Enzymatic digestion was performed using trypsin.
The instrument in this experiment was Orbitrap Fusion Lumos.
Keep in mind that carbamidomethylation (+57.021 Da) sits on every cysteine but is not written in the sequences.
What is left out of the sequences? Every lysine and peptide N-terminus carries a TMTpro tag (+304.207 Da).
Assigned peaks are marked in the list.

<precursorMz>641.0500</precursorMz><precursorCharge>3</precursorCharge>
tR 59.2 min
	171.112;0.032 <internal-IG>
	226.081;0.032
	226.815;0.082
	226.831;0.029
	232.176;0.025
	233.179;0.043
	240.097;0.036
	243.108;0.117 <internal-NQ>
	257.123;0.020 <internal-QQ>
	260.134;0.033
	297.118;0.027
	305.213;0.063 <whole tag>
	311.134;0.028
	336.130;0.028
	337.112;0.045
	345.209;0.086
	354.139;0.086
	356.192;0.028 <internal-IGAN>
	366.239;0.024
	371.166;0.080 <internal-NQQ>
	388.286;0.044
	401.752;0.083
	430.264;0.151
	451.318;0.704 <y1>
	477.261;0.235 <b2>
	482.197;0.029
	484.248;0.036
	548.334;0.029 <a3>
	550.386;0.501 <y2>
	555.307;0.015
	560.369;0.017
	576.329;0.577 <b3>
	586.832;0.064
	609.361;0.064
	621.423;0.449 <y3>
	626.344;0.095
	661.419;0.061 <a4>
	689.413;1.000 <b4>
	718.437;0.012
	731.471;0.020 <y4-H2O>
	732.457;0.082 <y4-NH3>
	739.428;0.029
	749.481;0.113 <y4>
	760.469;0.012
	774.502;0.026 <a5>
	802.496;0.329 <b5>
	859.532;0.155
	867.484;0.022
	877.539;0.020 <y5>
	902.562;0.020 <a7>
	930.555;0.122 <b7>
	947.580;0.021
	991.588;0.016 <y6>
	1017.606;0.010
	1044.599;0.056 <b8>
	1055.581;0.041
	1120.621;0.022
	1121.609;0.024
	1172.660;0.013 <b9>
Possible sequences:
1) GDVIIGANQQAVK [0.99]
Modifications: only the fixed ones | Elemental formula: C72[13C]14H147N19[15N]4O25 | Theoretical neutral mass: 1920.1290 Da | Mass error: -0.4 ppm | Explained intensity: 75% | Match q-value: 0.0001